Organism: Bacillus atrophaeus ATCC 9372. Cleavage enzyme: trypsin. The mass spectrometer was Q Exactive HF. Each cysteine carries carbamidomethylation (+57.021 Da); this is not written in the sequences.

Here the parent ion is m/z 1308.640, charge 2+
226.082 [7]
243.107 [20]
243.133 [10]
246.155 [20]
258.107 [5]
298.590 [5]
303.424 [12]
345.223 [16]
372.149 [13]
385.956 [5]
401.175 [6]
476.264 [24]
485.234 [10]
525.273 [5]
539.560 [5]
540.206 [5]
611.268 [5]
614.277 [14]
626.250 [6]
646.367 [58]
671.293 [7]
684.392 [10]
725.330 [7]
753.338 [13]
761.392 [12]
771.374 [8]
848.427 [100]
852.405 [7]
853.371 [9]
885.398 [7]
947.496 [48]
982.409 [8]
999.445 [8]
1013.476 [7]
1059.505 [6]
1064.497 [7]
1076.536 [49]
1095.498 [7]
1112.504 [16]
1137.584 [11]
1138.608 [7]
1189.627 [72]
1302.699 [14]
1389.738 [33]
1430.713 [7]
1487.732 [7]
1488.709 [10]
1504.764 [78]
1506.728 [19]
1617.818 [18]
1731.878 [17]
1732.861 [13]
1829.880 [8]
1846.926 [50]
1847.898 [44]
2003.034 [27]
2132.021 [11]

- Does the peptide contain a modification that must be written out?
  Negative.

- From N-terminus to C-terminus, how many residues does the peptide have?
  Length: 24 residues.

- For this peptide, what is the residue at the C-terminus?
  Arginine, symbol R.

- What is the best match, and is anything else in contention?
  IENQEGVDNIDSILEVSDGLMVAR (99%)

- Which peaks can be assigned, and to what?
  - 848.427: y(8)
- 1504.764: y(14)
- 1189.627: y(11)
- 646.367: y(6)
- 1846.926: y(17)
- 1076.536: y(10)
- 947.496: y(9)
- 1389.738: y(13)
- 476.264: y(4)
- 243.107: internal-NQ
- 246.155: y(2)
- 1731.878: y(16)
- 345.223: y(3)
- 1302.699: y(12)
- 614.277: b(5)
- 372.149: internal-ENQ
- 753.338: b(7)-NH3
- 761.392: y(7)
- 243.133: b(2)
- 485.234: b(4)
- 999.445: b(9)
- 1829.880: y(17)-NH3
- 982.409: b(9)-NH3
- 1095.498: b(10)-NH3
- 671.293: b(6)
- 1487.732: y(14)-NH3
- 885.398: b(8)
- 1059.505: y(10)-NH3
- 258.107: internal-QE

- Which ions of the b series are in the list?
  b2, b4, b5, b6, b8 and b9.

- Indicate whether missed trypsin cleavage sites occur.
  None present.

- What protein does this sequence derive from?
  Pyruvate kinase (BATR1942_12375, A0ABM5M011), residues 221 to 244.

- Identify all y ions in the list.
  y2, y3, y4, y6, y7, y8, y9, y10, y11, y12, y13, y14, y16 and y17.